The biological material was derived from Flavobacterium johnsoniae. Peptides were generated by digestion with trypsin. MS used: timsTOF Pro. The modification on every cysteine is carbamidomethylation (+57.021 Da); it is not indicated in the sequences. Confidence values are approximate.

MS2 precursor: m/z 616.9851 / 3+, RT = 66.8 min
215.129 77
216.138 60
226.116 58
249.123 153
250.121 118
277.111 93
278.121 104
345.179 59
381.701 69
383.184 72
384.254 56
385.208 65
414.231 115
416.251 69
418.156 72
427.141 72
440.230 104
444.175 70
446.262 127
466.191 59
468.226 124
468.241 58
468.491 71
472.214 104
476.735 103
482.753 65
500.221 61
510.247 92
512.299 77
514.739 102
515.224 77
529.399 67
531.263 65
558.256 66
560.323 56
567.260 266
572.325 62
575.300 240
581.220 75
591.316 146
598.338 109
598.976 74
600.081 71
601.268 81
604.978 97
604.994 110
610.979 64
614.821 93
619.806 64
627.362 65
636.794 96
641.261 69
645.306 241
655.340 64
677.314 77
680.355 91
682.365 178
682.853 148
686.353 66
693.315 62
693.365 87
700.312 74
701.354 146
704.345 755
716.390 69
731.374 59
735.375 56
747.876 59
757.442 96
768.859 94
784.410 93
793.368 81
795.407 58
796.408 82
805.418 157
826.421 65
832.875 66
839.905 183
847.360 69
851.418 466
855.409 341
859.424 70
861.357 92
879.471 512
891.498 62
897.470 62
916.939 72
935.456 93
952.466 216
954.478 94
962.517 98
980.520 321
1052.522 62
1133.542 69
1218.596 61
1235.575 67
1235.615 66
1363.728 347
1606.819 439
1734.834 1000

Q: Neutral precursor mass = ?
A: 1847.933 Da, i.e. (m/z − 1.00728) × 3.

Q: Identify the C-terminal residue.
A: K = lysine.

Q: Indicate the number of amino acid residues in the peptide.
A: A total of 16 residues.

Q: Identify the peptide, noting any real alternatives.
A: ELGWKPSVTFEEGLEK [very high]

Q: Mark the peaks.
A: y6 = 704.345, b8-18 = 879.471, y7 = 851.418, y14 = 1606.819, y12 = 1363.728, b9-18 = 980.520, y5 = 575.300, y8 = 952.466, y12(2+) = 682.365, y4 = 446.262, b4-18 = 468.226, y8(2+) = 476.735, b6-18 = 693.365, y11 = 1235.615, PSVT internal = 385.208, precursor-18(3+) = 610.979, b8 = 897.470, y11-17 = 1218.596, y14-17(2+) = 795.407

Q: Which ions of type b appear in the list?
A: b8.

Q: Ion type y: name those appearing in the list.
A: y4, y5, y6, y7, y8, y11, y12 and y14.